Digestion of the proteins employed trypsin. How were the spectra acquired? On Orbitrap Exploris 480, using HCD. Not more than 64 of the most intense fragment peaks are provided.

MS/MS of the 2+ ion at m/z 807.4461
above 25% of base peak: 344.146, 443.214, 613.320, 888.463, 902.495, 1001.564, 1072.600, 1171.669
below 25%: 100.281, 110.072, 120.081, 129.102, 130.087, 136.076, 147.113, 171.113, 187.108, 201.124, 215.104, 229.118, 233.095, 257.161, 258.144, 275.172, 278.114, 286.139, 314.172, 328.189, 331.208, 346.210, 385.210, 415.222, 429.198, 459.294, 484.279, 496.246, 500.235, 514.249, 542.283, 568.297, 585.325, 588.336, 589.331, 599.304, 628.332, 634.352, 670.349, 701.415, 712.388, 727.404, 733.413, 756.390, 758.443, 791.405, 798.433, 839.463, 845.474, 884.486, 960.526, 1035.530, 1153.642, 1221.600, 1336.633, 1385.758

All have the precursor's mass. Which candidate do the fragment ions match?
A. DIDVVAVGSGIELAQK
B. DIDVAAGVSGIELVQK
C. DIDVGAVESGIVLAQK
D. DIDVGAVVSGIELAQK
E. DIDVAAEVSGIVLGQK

A
Matched b and y ions: 19 for A, 8 for B, 11 for C, 15 for D and 8 for E.

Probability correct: 99%
Fragment annotation:
902.495 y9
344.146 b3
1072.600 y11
443.214 b4
1001.564 y10
1171.669 y12
613.320 b6
542.283 b5
201.124 a2
845.474 y8
229.118 b2
415.222 a4
758.443 y7
459.294 y4
346.210 y3
588.336 y5
385.210 int(DVVA)
314.172 int(DVV)
187.108 int(DV-CO)
129.102 y1-H2O
215.104 int(DV)
712.388 b7
147.113 y1
798.433 p-H2O++
275.172 y2
258.144 y2-NH3
171.113 int(VA)
585.325 a6
1385.758 y14
130.087 y1-NH3
328.189 int(IDV)
884.486 y9-H2O
257.161 y2-H2O
701.415 y6
Likely interfering peptide: YNDGEFPTMLDGVR/2 at m/z 807.37, with b2 278.114, y3 331.208, y7 791.405, y8 888.463, y9 1035.530, y11 1221.600